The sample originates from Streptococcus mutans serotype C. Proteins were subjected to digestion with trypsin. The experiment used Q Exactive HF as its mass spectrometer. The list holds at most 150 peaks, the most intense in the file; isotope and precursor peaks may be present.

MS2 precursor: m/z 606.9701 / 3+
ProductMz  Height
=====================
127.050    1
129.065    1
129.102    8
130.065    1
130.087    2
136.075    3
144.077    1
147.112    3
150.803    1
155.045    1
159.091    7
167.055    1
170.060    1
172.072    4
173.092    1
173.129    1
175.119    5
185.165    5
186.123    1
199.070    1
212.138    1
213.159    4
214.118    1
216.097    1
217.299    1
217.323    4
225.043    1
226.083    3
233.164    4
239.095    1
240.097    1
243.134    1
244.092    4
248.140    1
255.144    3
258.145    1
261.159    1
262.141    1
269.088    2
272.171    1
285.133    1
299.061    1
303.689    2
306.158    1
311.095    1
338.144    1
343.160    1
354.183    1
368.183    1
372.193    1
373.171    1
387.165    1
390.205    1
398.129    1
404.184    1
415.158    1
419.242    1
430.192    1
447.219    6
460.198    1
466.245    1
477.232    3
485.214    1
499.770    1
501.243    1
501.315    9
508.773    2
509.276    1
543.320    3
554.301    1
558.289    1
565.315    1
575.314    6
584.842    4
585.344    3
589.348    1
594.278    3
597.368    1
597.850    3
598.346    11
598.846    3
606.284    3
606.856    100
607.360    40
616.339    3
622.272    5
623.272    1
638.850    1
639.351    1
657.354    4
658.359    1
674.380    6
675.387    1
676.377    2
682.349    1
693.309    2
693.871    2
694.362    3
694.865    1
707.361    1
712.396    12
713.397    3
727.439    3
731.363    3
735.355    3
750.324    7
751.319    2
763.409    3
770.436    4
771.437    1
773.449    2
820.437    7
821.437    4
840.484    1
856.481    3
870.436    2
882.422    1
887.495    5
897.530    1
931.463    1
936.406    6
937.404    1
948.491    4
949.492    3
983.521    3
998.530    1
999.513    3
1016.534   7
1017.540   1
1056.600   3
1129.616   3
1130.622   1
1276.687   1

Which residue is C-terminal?
K, lysine.

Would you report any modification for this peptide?
No, there is none to report.

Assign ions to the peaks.
147.112 y1, 447.219 y4, 575.314 y5, 674.380 y6, 773.449 y7, 887.495 y8, 1016.534 y9, 508.773 y9²⁺, 1129.616 y10, 565.315 y10²⁺, 1276.687 y11, 638.850 y11²⁺, 172.072 b2, 415.158 b4, 129.102 y1-H2O, 130.087 y1-NH3, 258.145 y2-H2O, 130.065 y2-NH3²⁺, 372.193 y3-H2O, 373.171 y3-NH3, 430.192 y4-NH3, 558.289 y5-NH3, 657.354 y6-NH3, 998.530 y9-H2O, 999.513 y9-NH3, 499.770 y9-H2O²⁺, 693.871 y12-H2O²⁺, 694.362 y12-NH3²⁺, 155.045 b2-NH3, 269.088 b3-NH3, 398.129 b4-NH3, 144.077 a2, 387.165 a4, 343.160 internal ENV, 390.205 internal FIE, 509.276 y9²⁺ isotope, 639.351 y11²⁺ isotope, 658.359 y6-NH3 isotope, 675.387 y6 isotope, 694.865 y12-NH3²⁺ isotope, 1017.540 y9 isotope, 1130.622 y10 isotope

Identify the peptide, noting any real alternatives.
NGNEQFIENVVKGNEK (confidence 0.99)

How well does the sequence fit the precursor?
Taking 606.9709 as the calculated m/z, the error equals -1.3 ppm.